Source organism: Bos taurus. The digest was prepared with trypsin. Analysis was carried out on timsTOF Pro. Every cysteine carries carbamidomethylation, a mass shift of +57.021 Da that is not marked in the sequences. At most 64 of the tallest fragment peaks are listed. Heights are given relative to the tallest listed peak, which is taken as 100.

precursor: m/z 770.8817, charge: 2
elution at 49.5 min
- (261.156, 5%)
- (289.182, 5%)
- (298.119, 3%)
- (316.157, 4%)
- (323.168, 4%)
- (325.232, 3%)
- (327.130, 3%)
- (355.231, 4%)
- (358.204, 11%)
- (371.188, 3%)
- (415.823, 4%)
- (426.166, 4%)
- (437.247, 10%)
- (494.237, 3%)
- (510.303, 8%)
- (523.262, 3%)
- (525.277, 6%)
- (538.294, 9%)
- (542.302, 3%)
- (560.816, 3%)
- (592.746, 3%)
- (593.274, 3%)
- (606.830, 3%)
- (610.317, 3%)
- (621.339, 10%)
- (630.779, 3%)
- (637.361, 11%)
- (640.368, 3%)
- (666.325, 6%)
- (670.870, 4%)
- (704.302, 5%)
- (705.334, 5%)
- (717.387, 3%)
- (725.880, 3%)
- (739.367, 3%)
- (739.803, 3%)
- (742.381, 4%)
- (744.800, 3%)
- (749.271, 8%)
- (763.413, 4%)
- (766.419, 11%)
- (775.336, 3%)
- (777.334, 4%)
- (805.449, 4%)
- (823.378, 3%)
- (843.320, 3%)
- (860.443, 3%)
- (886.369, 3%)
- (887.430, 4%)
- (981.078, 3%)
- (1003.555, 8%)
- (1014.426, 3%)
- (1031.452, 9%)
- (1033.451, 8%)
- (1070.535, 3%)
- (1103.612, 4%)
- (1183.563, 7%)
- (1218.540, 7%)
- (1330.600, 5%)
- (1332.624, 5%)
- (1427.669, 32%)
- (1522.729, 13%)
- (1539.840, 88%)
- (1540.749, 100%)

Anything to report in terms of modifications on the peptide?
Negative.

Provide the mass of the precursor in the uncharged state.
From (m/z − 1.00728) × 2 we get 1539.749 Da.

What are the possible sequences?
LPLWQQACADPNK
How sure: very high

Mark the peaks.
{"261.16": "y2", "358.20": "y3", "704.30": "y6", "775.34": "y7", "1031.45": "y9", "1330.60": "y11", "1427.67": "y12", "510.30": "b4", "766.42": "b6", "1183.56": "b10", "886.37": "y8-NH3", "1014.43": "y9-NH3", "705.33": "y12-H2O++", "621.34": "b5-NH3", "1540.75": "parent", "327.13": "internal DPN", "525.28": "internal PLWQ"}

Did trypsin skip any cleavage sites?
No, none.

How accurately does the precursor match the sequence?
We calculate m/z 770.8825, so the error is -1.0 ppm.

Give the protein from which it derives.
BAR/IMD domain-containing adapter protein 2 (BAIAP2, Q5EAD0), residues 223 to 235.